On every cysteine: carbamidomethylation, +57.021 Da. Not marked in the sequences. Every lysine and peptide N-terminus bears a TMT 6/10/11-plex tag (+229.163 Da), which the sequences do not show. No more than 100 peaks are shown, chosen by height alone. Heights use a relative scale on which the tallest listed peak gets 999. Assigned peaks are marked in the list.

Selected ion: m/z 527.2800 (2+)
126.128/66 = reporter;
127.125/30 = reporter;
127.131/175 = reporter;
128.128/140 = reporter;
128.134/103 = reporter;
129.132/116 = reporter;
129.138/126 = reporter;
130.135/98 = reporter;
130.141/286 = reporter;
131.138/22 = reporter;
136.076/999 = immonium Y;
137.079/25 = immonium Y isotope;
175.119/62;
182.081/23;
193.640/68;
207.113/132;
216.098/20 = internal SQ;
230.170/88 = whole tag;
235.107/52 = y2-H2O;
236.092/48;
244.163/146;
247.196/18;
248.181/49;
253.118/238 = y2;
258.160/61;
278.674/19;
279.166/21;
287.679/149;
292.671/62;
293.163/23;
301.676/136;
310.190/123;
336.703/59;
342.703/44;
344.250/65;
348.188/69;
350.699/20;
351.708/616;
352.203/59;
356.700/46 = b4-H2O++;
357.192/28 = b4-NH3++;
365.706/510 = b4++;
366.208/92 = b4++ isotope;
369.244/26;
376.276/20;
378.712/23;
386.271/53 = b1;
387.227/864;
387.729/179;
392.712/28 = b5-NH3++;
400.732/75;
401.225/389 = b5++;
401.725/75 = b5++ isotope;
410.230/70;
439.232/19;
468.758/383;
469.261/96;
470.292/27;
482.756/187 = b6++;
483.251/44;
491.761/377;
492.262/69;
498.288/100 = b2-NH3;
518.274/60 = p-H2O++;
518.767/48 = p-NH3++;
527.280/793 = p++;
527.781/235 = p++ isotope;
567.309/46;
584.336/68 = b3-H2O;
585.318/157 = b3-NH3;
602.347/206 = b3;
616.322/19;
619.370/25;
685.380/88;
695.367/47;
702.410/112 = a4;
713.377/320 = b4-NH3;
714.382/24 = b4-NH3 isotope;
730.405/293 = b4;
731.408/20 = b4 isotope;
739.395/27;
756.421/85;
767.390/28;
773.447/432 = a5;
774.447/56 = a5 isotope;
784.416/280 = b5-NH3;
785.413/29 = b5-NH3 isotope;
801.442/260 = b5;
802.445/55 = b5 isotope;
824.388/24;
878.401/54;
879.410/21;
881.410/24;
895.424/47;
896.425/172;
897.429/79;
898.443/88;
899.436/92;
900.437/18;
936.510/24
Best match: RESQAYA (moderate, 80%)
Neutral mass: 1052.545 Da

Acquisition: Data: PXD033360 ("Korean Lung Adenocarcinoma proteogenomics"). Source species: Homo sapiens. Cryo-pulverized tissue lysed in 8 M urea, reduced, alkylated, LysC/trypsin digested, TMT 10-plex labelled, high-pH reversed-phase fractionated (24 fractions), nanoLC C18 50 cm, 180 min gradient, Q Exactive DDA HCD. The proteins had been digested by trypsin. Spectra were recorded on Q Exactive using HCD fragmentation.